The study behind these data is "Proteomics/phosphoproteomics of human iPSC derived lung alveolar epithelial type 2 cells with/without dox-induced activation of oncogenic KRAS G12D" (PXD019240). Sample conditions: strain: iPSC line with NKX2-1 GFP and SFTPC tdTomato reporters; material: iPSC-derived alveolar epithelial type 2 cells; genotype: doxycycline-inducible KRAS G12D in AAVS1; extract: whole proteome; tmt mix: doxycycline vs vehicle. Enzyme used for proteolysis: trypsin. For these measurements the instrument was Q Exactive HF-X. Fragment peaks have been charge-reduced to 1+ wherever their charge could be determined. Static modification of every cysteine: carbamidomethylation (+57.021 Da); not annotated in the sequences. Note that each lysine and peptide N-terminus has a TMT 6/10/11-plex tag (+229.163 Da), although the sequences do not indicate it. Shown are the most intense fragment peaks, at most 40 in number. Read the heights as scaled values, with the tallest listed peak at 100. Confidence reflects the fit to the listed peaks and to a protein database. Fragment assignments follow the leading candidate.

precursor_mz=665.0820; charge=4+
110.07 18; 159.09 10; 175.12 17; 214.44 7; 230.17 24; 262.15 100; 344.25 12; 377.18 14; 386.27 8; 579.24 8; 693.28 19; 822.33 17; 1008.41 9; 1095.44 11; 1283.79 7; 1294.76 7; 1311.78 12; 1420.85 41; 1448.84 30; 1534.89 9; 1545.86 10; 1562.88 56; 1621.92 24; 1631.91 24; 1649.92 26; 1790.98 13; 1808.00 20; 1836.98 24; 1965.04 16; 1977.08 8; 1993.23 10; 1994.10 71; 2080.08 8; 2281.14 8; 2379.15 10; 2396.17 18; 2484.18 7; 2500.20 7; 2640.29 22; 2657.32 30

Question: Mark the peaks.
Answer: 175.12 [y1 +R] | 262.15 [y2 +S] | 377.18 [y3 +D] | 579.24 [y5 +SD] | 693.28 [y6 +N] | 822.33 [y7 +E] | 1008.41 [y8 +W] | 1095.44 [y9 +S] | 386.27 [b1 +R] | 1311.78 [b8] | 1448.84 [b9 +H] | 1562.88 [b10 +N] | 1649.92 [b11 +S] | 1965.04 [b13 +WE] | 2281.14 [b16 +NSD] | 2396.17 [b17 +D] | 1294.76 [b8-NH3] | 1545.86 [b10-NH3] | 1631.91 [b11-H2O] | 2379.15 [b17-NH3] | 1283.79 [a8] | 1420.85 [a9] | 1534.89 [a10] | 1621.92 [a11] | 2657.32 [parent] | 110.07 [immonium H] | 159.09 [immonium W] | 230.17 [tag ion]

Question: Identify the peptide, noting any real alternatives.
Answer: RPSPAEKSHNSWENSDDSR - 99%

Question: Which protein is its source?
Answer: Echinoderm microtubule-associated protein-like 4 (EML4, Q9HC35), residues 174 to 192.

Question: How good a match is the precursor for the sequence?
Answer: Calculated m/z 665.0822 implies an error of -0.2 ppm.